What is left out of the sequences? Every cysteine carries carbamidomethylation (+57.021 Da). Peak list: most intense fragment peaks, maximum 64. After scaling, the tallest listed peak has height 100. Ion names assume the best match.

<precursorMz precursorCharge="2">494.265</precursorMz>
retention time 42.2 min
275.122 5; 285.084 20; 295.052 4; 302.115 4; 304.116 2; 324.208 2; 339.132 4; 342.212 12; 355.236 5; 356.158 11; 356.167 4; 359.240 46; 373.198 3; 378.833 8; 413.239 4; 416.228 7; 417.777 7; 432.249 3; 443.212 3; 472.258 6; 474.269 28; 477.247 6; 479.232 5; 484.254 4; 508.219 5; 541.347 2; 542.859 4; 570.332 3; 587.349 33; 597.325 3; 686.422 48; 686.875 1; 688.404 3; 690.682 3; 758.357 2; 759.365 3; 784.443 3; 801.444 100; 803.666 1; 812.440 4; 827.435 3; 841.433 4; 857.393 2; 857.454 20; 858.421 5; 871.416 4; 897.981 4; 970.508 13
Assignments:
m/z 359.24: y3 +AIR
m/z 474.27: y4 +D
m/z 587.35: y5 +L
m/z 686.42: y6 +V
m/z 801.44: y7 +D
m/z 302.12: b2 +WD
m/z 342.21: y3-17
m/z 570.33: y5-17
m/z 413.24: int. LDAI
m/z 443.21: int. DVLD
Peptide matches:
1) WDVLDAIR - 99%
Formula: C45H70N12O13

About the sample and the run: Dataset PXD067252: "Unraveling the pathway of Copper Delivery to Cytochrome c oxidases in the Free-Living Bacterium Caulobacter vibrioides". The sample was sourced from Caulobacter vibrioides NA1000. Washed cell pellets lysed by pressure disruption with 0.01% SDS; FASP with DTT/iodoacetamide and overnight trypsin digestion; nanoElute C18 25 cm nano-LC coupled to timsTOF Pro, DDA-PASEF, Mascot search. Sample conditions: strain: NA1000; material: whole cells. Enzyme: trypsin. The instrument in this experiment was timsTOF Pro.